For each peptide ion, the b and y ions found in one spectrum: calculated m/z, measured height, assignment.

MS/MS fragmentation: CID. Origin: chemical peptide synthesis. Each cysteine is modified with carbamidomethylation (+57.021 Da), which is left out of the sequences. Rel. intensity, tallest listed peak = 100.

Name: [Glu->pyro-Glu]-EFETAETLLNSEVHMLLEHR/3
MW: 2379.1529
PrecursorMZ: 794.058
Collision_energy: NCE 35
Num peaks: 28
259.108 3 b2
312.178 3 y2
388.150 3 b3
441.220 2 y3
468.248 1 y7 2+
489.198 11 b4
517.782 3 y8 2+
554.305 4 y4
560.235 7 b5
582.303 3 y9 2+
625.819 11 y10 2+
667.389 2 y5
682.841 40 y11 2+
689.278 6 b6
739.383 60 y12 2+
798.429 1 y6
846.448 77 y14 2+
903.409 11 b8
910.970 100 y15 2+
913.935 1 b16 2+
935.488 4 y7
946.488 45 y16 2+
997.012 17 y17 2+
1016.494 4 b9
1034.556 2 y8
1061.533 1 y18 2+
1103.528 1 b19 2+
1217.568 1 b11

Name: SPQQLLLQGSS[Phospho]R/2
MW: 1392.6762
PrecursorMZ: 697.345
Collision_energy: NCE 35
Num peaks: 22
313.151 26 b3
342.117 7 y2
429.149 6 y3
441.209 22 b4
477.244 1 y8 2+
486.171 89 y4
541.274 4 y9 2+
554.293 50 b5
605.303 27 y10 2+
614.229 14 y5
653.829 20 y11 2+
667.377 98 b6
727.313 100 y6
780.461 52 b7
840.398 82 y7
908.520 74 b8
953.482 40 y8
965.541 24 b9
1052.573 7 b10
1081.540 7 y9
1209.599 3 y10
1219.572 2 b11

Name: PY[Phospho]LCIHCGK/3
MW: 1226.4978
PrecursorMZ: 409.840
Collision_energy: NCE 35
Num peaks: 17
147.113 10 y1
204.134 6 y2
251.116 48 y4 2+
341.090 18 b2
364.165 88 y3
387.673 8 y6 2+
432.677 36 b6 2+
444.215 17 y7 2+
454.174 16 b3
501.224 100 y4
512.693 24 b7 2+
541.203 65 b8 2+
565.730 40 y8 2+
614.204 94 b4
727.288 27 b5
774.339 4 y6
864.347 10 b6

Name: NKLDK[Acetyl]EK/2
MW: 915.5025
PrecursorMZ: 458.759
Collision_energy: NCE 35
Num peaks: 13
147.113 3 y1
243.145 15 b2
276.155 2 y2
321.184 3 b5 2+
337.690 9 y5 2+
356.229 16 b3
401.737 20 y6 2+
446.261 21 y3
471.256 11 b4
561.288 44 y4
641.362 3 b5
674.372 100 y5
770.404 9 b6

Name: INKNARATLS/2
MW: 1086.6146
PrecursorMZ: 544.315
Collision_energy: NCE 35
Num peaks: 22
219.134 3 y2
228.134 6 b2
271.158 1 b5 2+
274.164 3 y5 2+
320.182 1 y3
349.209 2 b6 2+
356.229 4 b3
366.704 2 y7 2+
384.727 5 b7 2+
391.219 2 y4
430.751 33 y8 2+
435.251 17 b8 2+
470.272 8 b4
487.773 39 y9 2+
491.793 100 b9 2+
618.357 12 y6
697.410 3 b6
732.400 46 y7
768.448 4 b7
860.495 17 y8
869.495 7 b8
982.579 2 b9

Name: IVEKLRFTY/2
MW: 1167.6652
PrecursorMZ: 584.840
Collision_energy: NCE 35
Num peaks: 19
182.081 5 y1
213.160 26 b2
283.129 7 y2
342.202 10 b3
370.245 10 b6 2+
414.242 19 y6 2+
430.197 6 y3
443.779 4 b7 2+
470.297 73 b4
478.764 67 y7 2+
494.303 26 b8 2+
528.298 74 y8 2+
699.382 75 y5
739.482 17 b6
827.477 49 y6
886.551 9 b7
956.520 100 y7
987.599 6 b8
1055.588 5 y8

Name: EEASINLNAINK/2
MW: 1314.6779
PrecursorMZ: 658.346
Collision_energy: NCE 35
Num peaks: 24
259.092 3 b2
261.156 17 y2
330.130 4 b3
374.240 11 y3
417.162 10 b4
445.277 15 y4
450.269 3 y8 2+
493.785 25 y9 2+
529.304 12 y10 2+
530.246 18 b5
559.320 40 y5
593.825 7 y11 2+
644.289 19 b6
672.404 25 y6
757.373 12 b7
786.447 100 y7
871.416 9 b8
899.531 30 y8
942.453 6 b9
986.563 13 y9
1055.537 9 b10
1057.600 12 y10
1169.580 8 b11
1186.643 4 y11

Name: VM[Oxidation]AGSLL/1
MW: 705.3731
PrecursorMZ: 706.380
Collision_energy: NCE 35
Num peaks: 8
247.111 2 b2
318.148 5 b3
375.170 6 b4
389.239 1 y4
460.277 45 y5
462.202 14 b5
575.286 100 b6
607.312 5 y6

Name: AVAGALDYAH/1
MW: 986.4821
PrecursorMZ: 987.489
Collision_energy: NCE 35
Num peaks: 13
299.171 1 b4
370.208 5 b5
390.177 19 y3
483.293 8 b6
505.204 34 y4
598.320 20 b7
618.288 22 y5
689.325 14 y6
746.347 44 y7
761.383 83 b8
817.384 67 y8
832.420 100 b9
916.452 4 y9

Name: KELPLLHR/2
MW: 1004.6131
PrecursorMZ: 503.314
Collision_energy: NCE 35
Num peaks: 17
175.119 9 y1
258.145 7 b2
312.178 6 y2
318.203 8 y5 2+
371.229 30 b3
374.745 10 y6 2+
416.258 2 b7 2+
425.262 16 y3
439.266 10 y7 2+
468.282 3 b4
538.346 5 y4
581.366 3 b5
635.399 100 y5
694.450 4 b6
748.483 56 y6
831.509 12 b7
877.525 55 y7

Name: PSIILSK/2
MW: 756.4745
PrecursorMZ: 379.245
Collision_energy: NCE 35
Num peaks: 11
147.113 9 y1
185.092 34 b2
234.145 17 y2
298.176 16 b3
347.229 21 y3
411.260 14 b4
460.313 43 y4
524.344 8 b5
573.397 99 y5
611.376 5 b6
660.429 100 y6

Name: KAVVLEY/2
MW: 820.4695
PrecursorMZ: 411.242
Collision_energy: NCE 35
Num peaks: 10
182.081 58 y1
299.208 7 b3
311.124 10 y2
320.705 4 b6 2+
398.276 13 b4
424.208 9 y3
511.360 22 b5
523.276 8 y4
622.345 12 y5
640.403 100 b6